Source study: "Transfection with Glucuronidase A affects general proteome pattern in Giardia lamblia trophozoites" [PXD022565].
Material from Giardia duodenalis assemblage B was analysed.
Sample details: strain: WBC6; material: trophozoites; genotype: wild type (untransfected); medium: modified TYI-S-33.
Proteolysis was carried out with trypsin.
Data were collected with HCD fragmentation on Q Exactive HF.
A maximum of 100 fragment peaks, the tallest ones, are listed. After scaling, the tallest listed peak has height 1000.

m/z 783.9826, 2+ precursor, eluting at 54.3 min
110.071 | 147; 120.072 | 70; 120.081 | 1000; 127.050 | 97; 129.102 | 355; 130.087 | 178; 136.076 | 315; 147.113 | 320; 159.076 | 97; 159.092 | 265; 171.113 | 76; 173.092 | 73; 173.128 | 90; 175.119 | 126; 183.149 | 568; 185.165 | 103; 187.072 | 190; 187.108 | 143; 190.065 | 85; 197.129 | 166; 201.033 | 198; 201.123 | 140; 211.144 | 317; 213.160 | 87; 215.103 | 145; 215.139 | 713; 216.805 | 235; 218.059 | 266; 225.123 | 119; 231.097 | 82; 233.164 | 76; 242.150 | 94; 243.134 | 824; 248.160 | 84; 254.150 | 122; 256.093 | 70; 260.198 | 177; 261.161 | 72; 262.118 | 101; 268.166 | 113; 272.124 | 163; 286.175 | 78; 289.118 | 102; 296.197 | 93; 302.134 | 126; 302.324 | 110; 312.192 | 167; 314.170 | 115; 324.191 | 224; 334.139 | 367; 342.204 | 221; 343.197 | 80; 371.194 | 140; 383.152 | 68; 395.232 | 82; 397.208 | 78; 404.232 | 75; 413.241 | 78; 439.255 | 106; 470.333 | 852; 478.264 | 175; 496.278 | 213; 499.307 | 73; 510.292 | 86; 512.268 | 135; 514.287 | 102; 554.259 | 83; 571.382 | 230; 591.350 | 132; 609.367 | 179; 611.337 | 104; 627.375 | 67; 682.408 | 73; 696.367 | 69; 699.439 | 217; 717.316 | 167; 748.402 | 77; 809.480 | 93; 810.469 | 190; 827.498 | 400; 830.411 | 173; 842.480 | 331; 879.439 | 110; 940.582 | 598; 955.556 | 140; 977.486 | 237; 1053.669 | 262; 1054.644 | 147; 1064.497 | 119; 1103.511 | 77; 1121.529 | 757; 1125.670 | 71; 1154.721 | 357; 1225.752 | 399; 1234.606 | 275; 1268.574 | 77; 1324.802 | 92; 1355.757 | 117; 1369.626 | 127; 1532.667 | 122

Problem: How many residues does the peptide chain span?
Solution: 14 residues in total.

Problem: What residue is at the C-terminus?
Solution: The residue is lysine (K).

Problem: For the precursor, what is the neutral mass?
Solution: It is 1565.951 Da, since (m/z − 1.00728) × 2 gives that value.

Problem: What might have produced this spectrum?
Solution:
* ELVATLLQQTPLLK [90%]

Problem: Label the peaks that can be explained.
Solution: 129.102 y1-H2O; 130.087 y1-NH3; 147.113 y1; 215.139 a2; 225.123 b2-H2O; 243.134 b2; 260.198 y2; 268.166 int(ATL-H2O); 286.175 int(ATL); 312.192 int(TPL); 324.191 b3-H2O; 342.204 b3; 395.232 b4-H2O; 413.241 b4; 470.333 y4; 496.278 b5-H2O; 514.287 b5; 571.382 y5; 609.367 b6-H2O; 627.375 b6; 682.408 y6-NH3; 699.439 y6; 809.480 y7-H2O; 810.469 y7-NH3; 827.498 y7; 940.582 y8; 1053.669 y9; 1154.721 y10; 1225.752 y11
Probable co-eluting peptide: DAFLGSFLYEYSR, charge 2, m/z 784.38; its peaks: 175.119 y1; 187.072 b2; 334.139 b3; 554.259 y4; 717.316 y5; 1121.529 y9; 1234.606 y10